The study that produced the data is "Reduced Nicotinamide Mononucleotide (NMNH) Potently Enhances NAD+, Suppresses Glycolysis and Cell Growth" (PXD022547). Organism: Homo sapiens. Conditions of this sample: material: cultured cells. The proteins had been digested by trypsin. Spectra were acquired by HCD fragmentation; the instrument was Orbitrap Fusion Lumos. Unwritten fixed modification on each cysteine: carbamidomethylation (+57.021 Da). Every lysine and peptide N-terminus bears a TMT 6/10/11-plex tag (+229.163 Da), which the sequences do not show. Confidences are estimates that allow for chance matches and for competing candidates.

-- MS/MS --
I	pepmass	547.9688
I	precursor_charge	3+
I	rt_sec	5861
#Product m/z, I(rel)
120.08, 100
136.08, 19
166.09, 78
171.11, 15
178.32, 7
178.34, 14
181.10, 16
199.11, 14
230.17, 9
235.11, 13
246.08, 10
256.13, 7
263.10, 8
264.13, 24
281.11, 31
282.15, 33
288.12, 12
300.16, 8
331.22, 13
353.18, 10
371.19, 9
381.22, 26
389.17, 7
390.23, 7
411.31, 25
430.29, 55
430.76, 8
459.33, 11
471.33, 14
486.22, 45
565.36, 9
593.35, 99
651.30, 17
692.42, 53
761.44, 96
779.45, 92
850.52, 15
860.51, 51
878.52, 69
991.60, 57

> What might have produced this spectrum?
TVYVSVLPTTADF - 0.99

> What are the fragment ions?
120.08 imm F, 593.35 b3, 761.44 b5-H2O, 779.45 b5, 166.09 y1, 878.52 b6, 991.60 b7, 430.29 b2, 692.42 b4, 860.51 b6-H2O, 486.22 int PTTAD, 282.15 int PTT-H2O, 281.11 y2, 136.08 imm Y, 651.30 y6, 181.10 int PT-H2O, 171.11 int PT-CO, 850.52 a6, 199.11 int PT, 331.22 b1, 288.12 int TAD, 565.36 a3, 371.19 int PTTA, 230.17 cleaved tag, 300.16 int PTT, 263.10 y2-H2O, 389.17 int TTAD

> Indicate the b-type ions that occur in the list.
b1, b2, b3, b4, b5, b6 and b7.

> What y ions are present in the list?
y1, y2 and y6.